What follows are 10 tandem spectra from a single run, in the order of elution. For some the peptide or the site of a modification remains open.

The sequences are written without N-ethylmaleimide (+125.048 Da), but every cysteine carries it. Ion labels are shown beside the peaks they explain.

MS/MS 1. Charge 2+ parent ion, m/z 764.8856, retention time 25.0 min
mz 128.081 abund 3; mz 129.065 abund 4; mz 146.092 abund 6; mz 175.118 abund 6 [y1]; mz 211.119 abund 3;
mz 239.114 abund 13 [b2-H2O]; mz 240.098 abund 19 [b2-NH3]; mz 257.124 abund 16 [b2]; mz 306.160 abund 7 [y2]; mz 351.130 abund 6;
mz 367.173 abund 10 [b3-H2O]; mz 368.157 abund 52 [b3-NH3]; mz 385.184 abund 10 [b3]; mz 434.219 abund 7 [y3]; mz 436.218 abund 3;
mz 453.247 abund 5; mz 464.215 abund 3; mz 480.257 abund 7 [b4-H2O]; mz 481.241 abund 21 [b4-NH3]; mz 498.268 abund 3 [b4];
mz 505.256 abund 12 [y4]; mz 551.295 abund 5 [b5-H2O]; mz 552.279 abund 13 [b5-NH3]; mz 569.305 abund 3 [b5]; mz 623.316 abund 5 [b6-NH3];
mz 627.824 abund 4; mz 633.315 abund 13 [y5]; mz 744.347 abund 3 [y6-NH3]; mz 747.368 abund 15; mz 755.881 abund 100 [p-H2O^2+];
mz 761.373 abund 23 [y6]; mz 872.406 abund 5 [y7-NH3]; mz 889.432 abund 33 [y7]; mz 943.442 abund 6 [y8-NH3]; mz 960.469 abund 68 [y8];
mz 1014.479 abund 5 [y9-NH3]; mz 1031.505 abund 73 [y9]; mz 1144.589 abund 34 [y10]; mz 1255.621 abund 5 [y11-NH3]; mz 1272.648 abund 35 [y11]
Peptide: QQQLAAQQQAQMR [firm]
Order not shown by the fragments: none

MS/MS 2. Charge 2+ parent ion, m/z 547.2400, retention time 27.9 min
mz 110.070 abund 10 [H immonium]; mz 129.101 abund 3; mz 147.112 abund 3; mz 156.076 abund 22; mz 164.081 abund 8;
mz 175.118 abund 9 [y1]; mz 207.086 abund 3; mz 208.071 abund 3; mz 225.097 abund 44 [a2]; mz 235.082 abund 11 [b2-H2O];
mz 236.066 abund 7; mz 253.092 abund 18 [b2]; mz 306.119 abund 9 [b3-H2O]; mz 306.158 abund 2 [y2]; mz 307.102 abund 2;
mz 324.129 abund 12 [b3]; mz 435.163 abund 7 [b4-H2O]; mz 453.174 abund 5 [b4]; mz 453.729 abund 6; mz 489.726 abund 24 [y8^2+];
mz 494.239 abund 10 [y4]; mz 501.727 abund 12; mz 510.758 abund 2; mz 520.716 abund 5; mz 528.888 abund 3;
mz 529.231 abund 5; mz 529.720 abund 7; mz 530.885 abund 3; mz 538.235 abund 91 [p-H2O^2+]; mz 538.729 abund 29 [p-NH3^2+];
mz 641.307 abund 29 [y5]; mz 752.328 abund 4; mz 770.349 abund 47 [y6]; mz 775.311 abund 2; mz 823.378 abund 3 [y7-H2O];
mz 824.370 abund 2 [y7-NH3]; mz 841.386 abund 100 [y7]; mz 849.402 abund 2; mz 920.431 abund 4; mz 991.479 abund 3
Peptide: DHAEFSTMR [firm]
Order not shown by the fragments: S6-T7

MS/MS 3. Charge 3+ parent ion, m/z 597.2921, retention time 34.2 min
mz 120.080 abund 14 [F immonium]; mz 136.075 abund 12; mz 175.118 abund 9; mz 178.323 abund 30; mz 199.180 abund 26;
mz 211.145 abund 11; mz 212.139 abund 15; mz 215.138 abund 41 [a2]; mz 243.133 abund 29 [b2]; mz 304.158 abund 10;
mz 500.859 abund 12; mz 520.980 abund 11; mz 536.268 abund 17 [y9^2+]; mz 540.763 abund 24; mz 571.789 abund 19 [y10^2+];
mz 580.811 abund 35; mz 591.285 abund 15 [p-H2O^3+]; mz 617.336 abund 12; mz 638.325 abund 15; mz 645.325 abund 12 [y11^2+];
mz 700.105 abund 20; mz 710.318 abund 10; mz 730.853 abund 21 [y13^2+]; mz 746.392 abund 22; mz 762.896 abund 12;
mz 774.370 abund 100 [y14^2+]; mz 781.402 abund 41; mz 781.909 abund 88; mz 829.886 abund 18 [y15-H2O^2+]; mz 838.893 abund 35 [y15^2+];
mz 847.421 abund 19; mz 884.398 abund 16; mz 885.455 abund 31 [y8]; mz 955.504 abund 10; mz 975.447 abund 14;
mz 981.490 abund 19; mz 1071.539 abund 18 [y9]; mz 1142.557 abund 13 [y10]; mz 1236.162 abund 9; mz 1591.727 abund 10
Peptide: LESGNFAWGSEHATRK [good]
Order not shown by the fragments: G4-N5, G9-K16

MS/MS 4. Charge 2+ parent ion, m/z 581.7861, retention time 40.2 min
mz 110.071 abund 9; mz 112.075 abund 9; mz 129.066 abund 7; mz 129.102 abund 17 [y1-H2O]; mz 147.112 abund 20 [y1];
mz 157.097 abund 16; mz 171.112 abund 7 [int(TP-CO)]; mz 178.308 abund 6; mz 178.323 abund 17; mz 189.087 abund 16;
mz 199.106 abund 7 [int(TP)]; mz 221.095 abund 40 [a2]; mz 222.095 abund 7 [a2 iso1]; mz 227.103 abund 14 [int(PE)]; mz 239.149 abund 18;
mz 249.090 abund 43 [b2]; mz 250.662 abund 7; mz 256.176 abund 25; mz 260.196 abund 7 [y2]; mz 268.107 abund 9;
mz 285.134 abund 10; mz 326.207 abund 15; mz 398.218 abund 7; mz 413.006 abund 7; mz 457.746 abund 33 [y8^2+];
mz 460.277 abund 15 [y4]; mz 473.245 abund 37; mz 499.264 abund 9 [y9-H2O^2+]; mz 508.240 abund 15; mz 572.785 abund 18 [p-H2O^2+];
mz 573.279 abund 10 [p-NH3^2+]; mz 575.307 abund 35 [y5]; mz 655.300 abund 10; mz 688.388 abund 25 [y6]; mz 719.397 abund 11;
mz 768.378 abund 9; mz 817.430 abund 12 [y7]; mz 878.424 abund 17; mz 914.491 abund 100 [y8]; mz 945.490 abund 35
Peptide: M(ox)TPELDAEIK [firm]
Order not shown by the fragments: M1-T2, A7-E8

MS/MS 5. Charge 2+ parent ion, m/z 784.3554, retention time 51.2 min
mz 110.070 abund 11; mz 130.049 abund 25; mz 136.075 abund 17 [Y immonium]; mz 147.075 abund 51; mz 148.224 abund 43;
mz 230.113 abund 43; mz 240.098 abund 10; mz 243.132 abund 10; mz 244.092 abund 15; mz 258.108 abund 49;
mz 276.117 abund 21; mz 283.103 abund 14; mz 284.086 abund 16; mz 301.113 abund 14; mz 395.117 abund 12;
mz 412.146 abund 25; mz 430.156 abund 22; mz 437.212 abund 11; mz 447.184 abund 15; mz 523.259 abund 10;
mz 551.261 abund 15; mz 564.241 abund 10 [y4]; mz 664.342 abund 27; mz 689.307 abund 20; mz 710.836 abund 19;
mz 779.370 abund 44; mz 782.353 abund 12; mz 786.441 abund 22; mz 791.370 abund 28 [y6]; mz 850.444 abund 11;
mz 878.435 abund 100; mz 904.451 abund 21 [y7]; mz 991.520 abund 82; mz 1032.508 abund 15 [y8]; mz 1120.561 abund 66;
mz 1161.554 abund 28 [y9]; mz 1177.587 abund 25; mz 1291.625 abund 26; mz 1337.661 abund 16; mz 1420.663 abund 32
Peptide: YDQEQINLMEER [good]
Order not shown by the fragments: Y1-Q3, N7-L8, M9-R12

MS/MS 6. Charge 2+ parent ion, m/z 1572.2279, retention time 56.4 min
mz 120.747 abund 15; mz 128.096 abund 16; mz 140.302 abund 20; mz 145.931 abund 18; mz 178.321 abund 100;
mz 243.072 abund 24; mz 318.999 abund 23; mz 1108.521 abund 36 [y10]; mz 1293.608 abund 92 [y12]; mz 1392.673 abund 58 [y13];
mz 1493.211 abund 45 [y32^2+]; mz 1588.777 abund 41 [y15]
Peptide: ASPAATGAEGGQAAGGEGDPVVGQFQQEAEATGK [tentative]

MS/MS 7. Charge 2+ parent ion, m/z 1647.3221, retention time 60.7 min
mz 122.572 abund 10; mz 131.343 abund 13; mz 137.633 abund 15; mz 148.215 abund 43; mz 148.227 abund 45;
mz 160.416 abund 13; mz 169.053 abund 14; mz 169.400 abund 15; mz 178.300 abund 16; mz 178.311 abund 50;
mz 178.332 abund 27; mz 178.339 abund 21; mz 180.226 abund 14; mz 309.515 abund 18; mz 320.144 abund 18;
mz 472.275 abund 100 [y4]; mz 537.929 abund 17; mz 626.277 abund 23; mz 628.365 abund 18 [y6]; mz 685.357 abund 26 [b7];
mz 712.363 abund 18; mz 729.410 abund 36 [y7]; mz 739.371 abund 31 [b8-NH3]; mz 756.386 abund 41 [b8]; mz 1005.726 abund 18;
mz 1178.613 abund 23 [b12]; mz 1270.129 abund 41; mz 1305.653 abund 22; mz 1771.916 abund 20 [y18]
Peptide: LLSGENAAPEPVASDAPVAADATSTTQTGVPVEK [tentative]

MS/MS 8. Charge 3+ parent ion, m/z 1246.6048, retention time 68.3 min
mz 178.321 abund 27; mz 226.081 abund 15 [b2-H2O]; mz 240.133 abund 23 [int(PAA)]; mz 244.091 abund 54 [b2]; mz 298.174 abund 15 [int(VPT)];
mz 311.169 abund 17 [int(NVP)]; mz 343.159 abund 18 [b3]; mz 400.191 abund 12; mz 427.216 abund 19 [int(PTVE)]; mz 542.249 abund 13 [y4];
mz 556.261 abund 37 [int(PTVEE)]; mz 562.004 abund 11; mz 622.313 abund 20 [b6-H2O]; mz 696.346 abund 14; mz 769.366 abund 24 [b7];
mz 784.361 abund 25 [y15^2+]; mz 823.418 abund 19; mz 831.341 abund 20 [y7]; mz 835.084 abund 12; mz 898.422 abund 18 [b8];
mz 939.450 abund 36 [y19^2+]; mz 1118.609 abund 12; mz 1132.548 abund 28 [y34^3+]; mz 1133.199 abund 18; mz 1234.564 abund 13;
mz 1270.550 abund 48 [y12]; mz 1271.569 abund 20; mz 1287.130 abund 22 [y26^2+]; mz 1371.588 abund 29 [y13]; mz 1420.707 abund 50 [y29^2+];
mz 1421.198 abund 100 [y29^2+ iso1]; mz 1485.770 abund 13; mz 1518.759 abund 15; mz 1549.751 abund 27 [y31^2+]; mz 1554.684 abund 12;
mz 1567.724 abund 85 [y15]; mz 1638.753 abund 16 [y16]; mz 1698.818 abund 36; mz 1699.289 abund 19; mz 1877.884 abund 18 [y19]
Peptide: ENVPTVEEPVAPVVAAEEPAAAPVTPAAAESSDEEHK [good]
Order not shown by the fragments: E1-N2, P4-V6, P9-A11, P12-E18, P19-A21, P23-V24, P26-E30, S31-D33, E34-K37

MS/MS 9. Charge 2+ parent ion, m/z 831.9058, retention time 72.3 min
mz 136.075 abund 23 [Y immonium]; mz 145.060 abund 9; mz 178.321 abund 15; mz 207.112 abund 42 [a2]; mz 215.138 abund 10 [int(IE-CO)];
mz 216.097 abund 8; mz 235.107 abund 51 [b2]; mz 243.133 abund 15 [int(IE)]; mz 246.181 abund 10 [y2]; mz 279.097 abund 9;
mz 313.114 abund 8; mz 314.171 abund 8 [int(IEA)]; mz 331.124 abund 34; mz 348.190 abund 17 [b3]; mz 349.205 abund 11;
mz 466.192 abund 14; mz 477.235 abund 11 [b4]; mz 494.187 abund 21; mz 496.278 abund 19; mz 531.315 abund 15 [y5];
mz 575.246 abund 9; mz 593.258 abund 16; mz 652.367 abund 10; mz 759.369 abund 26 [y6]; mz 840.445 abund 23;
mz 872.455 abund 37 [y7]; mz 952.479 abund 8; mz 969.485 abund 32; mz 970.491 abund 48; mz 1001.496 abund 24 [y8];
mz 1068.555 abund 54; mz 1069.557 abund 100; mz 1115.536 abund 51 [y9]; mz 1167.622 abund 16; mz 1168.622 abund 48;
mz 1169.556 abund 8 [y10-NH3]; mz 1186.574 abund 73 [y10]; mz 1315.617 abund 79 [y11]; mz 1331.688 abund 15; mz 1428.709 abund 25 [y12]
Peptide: AYIEANELCGDIVK [firm]
Order not shown by the fragments: A1-Y2, G10-I12, V13-K14
Likely co-fragmented peptide: SGADYVVESTGVFTTK, charge 2, m/z 830.91; its peaks: 145.060 [b2], 216.097 [b3], 331.124 [b4], 349.205 [y3], 494.187 [b5], 496.278 [y4], 593.258 [b6], 652.367 [y6], 840.445 [y8], 969.485 [y9], 1068.555 [y10], 1167.622 [y11]

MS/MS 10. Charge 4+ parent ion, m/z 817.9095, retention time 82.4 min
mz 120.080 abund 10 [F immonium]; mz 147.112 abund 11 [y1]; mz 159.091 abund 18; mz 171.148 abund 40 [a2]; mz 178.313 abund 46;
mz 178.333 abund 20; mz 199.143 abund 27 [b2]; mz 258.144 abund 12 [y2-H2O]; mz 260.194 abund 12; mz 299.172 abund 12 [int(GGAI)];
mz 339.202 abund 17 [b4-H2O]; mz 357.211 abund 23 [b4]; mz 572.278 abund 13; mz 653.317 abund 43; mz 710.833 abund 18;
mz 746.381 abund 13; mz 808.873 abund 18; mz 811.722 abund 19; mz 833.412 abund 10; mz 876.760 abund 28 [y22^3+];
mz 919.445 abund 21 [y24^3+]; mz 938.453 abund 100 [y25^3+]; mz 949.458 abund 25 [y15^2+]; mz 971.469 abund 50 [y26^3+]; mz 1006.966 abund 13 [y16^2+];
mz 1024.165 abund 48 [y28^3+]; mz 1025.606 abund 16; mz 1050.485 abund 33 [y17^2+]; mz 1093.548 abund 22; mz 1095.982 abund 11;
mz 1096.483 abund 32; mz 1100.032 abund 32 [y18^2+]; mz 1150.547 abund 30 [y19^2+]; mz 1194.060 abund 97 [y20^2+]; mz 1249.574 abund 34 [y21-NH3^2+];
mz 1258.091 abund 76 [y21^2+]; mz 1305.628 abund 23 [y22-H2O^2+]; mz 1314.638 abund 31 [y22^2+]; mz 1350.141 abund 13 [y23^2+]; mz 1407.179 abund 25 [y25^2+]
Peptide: VVSAVGGAIQSTVSDLRPEHLGTCDVFEEK [good]
Order not shown by the fragments: S3-A4, L16-E29

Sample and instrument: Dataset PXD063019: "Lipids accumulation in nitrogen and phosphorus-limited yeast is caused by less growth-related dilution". Species listed for the study: Yarrowia lipolytica and Rhodotorula toruloides. Sample details: strain: IFO0880; material: cells; method: label-free data-dependent acquisition, Orbitrap Fusion Lumos. Digestion protease: trypsin. The peptide ions were fragmented by HCD.